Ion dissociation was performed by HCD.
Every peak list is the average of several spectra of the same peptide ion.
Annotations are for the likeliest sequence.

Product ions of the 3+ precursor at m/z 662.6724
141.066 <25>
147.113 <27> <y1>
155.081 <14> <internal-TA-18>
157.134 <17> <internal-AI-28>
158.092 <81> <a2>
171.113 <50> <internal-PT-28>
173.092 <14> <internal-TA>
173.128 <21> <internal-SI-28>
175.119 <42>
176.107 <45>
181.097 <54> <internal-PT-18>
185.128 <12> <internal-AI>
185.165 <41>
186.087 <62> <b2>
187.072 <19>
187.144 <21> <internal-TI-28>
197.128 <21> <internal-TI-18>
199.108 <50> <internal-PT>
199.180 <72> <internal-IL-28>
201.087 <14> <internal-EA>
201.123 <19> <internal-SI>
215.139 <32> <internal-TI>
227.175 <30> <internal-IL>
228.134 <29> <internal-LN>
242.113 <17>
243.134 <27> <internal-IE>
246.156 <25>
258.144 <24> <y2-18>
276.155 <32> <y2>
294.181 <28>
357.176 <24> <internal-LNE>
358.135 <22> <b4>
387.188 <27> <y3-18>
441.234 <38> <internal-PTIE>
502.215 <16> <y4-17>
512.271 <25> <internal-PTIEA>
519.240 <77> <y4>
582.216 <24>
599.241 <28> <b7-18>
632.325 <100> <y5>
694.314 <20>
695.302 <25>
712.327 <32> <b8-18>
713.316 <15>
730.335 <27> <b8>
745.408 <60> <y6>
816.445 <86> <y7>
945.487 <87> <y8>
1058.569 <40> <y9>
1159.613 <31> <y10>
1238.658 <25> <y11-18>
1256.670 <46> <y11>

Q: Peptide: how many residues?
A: 19 residues.

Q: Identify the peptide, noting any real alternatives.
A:
* NAGDTASIPTIEAILNEEK, probability 99%

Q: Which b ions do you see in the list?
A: b2, b4 and b8.

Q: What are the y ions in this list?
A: y1, y2, y4, y5, y6, y7, y8, y9, y10 and y11.

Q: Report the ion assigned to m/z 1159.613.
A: m/z 1159.613 = y10; the last 10 residues (TIEAILNEEK), charge 1+.

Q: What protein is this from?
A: Protein YciE (yciE, P21363), residues 120 to 138.